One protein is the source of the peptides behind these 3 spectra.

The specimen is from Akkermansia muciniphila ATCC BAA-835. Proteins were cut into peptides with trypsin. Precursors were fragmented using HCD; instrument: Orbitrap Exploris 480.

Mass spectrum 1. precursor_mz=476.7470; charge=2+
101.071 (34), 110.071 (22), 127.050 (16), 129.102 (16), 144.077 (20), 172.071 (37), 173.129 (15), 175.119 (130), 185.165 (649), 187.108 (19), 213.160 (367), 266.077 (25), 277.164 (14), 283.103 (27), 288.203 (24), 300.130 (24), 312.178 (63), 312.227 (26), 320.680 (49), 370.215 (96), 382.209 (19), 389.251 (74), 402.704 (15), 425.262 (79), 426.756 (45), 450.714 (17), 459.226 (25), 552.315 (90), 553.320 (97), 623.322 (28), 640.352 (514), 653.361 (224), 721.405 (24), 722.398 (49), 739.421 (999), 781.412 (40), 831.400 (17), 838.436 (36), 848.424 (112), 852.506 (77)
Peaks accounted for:
mz,ion
653.36,y5
175.12,y1
552.32,y4
389.25,y3
781.41,y6
172.07,b2
838.44,y7
101.07,immonium Q
283.10,b3-NH3
288.20,y2
300.13,b3
144.08,a2
382.21,y6-H2O++
Peptide call: NGQTYTIR (confidence 99%)
Likely also present: VIVSQLHR/2 at m/z 476.29, with b2 213.16, y2 312.18, b3 312.23, y3 425.26, y4 553.32, y5 640.35, y6 739.42, y7 852.51

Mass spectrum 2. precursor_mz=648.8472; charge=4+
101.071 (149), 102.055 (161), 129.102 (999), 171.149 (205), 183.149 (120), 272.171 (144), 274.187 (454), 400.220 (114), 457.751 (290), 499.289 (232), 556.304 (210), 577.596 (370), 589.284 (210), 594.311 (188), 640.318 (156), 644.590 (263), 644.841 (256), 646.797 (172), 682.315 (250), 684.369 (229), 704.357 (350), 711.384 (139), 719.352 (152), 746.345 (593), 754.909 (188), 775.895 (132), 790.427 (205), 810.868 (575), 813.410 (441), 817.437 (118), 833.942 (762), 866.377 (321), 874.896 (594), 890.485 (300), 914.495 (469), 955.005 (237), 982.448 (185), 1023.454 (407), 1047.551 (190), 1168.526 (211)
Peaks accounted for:
mz,ion
129.10,y1-H2O
833.94,y15++
914.50,y8
813.41,b8
704.36,y6
890.49,y16++
457.75,y8++
644.59,precursor-NH3++++
644.84,precursor-NH3++++ isotope
955.01,y17++
499.29,b5
684.37,b7
556.30,b6
790.43,y14++
1047.55,y19++
754.91,y13++
102.06,immonium E
719.35,b14++
101.07,immonium Q
775.90,b15++
817.44,y7
400.22,b4
Peptide call: KAAEVGQELSASHELKPIAQETQK (confidence 99%)

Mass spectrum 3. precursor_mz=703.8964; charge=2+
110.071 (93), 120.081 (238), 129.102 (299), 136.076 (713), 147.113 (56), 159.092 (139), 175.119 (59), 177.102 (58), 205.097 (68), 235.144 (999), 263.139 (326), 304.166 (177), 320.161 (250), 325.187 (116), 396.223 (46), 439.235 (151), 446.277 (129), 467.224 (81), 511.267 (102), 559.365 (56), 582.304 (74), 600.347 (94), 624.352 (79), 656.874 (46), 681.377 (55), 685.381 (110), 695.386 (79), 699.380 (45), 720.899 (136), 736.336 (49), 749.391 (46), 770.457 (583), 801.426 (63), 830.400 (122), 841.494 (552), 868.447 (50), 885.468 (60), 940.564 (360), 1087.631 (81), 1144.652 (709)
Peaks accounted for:
mz,ion
235.14,a2
136.08,immonium Y
1144.65,y10
770.46,y6
841.49,y7
940.56,y8
263.14,b2
129.10,y1-H2O
320.16,b3
120.08,immonium F
304.17,int(VGF)
159.09,immonium W
446.28,y3
325.19,int(PNL)
511.27,int(PNLW)
1087.63,y9
695.39,precursor-NH3++
624.35,int(PNLWI)
205.10,int(GF)
177.10,int(GF-CO)
559.37,y4
147.11,y1
396.22,int(APNL)
Peptide call: YVGFVAPNLWIK (confidence 99%)

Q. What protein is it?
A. Uncharacterized protein (Amuc_1099, B2UR40).

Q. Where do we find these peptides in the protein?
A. KAAEVGQELSASHELKPIAQETQK (56-79), YVGFVAPNLWIK (80-91), NGQTYTIR (255-262).

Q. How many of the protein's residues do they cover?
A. Coverage: 44 of 337 residues, 13%.